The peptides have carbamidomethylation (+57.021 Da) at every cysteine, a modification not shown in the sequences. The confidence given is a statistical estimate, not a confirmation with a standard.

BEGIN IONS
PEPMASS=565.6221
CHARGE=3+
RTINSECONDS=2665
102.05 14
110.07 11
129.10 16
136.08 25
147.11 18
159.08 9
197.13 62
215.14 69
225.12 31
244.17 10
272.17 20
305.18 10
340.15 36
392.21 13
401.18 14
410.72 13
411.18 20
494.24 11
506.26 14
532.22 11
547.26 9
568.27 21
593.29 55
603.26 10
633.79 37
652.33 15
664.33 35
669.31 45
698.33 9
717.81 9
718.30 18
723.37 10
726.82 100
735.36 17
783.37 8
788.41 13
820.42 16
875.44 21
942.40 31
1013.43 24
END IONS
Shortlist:
1. YTGRPAAASPATGLM[Oxidation]SK - 0.90
PTMs: oxidation on M15
Formula: C72H119N21O24S
Precursor error: -0.8 ppm
Bonds covered: 5 of 16
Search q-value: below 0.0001
Stretches of unproven order: Y1-A8, T12-S16
Ion assignments:
  129.10 y1-H2O
  136.08 immonium Y
  147.11 y1
  410.72 y8++
  652.33 y6
  723.37 y7
  788.41 b8
  820.42 y8
  875.44 b9
Further peaks fit a co-eluting peptide: ELDAMREDAASNSGTK (3+, m/z 565.59): y3 305.18, y4 392.21, y5 506.26, y6 593.29, y7 664.33, y8 735.36

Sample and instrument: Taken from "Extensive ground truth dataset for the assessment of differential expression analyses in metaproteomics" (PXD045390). Proteins were digested with trypsin. Precursors were fragmented using HCD; instrument: Orbitrap Exploris 480.